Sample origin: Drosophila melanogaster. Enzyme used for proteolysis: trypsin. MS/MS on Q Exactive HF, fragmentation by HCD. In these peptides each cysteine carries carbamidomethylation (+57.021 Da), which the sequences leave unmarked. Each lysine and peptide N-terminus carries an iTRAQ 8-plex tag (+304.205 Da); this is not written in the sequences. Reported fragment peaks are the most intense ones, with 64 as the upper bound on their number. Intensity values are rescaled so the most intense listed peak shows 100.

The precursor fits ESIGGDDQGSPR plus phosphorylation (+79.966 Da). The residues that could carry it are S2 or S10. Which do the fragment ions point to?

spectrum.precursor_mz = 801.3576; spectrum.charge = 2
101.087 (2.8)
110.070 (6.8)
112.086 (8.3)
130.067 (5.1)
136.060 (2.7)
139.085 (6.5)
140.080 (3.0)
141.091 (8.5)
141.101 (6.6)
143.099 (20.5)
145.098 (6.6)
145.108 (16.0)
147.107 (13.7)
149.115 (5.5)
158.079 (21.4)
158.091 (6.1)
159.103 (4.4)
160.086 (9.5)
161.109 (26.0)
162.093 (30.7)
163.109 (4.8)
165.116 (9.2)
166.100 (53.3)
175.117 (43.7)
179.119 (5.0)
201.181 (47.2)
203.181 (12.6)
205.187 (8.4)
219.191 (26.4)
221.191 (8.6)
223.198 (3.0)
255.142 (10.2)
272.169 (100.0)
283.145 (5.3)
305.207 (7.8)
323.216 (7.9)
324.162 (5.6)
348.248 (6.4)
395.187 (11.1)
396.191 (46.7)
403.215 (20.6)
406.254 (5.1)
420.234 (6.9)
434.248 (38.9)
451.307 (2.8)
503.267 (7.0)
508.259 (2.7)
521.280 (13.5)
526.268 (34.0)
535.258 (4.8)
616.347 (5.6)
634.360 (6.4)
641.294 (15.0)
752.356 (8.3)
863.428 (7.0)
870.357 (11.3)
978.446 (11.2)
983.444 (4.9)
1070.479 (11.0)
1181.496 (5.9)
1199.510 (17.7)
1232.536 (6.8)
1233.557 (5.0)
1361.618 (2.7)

S10 is the modified position, so the peptide reads ESIGGDDQGS[Phospho]PR. What is seen for b2 at 521.280, b6 at 863.428 and b7 at 978.446 fits S10 and does not fit S2.

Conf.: very strong, 99%
Explained peaks: 112.086: immonium R-NH3, 158.091: y1-NH3, 175.117: y1, 255.142: y2-NH3, 272.169: y2, 305.207: cleaved tag, 406.254: a1, 434.248: b1, 503.267: b2-H2O, 521.280: b2, 526.268: y5-H3PO4, 616.347: b3-H2O, 634.360: b3, 641.294: y6-H3PO4, 752.356: parent-H3PO4^2, 863.428: b6, 870.357: y9-H3PO4, 978.446: b7, 983.444: y10-H3PO4, 1070.479: y11-H3PO4, 1232.536: b10-H3PO4